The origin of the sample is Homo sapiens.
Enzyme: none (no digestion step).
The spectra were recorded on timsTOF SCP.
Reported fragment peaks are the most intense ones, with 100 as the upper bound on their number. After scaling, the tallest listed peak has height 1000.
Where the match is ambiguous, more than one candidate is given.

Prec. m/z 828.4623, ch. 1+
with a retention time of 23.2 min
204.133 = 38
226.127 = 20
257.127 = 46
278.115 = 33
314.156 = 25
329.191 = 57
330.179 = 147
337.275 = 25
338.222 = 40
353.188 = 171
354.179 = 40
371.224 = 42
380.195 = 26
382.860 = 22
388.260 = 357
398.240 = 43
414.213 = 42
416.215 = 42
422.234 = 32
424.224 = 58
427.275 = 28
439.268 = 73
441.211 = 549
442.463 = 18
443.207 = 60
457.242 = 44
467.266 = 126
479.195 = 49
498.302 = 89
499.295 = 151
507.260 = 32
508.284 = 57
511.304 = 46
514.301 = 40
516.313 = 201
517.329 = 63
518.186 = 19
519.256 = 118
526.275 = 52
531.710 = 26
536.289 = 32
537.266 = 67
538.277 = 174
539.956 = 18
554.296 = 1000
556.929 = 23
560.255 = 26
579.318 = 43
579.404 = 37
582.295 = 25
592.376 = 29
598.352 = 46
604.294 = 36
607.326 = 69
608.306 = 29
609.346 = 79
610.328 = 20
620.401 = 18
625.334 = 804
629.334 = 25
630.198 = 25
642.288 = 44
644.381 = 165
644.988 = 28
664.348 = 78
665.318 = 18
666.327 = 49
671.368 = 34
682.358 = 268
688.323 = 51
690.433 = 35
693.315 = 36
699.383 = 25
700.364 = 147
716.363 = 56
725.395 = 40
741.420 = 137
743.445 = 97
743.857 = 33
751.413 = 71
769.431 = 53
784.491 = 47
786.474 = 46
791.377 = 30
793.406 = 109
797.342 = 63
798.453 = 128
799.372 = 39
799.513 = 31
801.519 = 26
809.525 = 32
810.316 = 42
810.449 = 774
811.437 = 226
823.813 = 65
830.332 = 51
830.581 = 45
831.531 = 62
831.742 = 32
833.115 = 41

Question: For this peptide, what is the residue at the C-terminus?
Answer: The residue is lysine (K).

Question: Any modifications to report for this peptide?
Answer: No, none.

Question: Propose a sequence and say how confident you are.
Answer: SPQQLAGK
Posterior probability: 0.99

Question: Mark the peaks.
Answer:
554.296 → b5
625.334 → b6
810.449 → prec-H2O
441.211 → b4
388.260 → y4
682.358 → b7
811.437 → prec-NH3
516.313 → y5
644.381 → y6
499.295 → y5-NH3
741.420 → y7
467.266 → internal PQQL
664.348 → b7-H2O
607.326 → b6-H2O
537.266 → b5-NH3
257.127 → internal QQ
371.224 → y4-NH3
354.179 → internal PQQ
204.133 → y2
536.289 → b5-H2O
608.306 → b6-NH3
665.318 → b7-NH3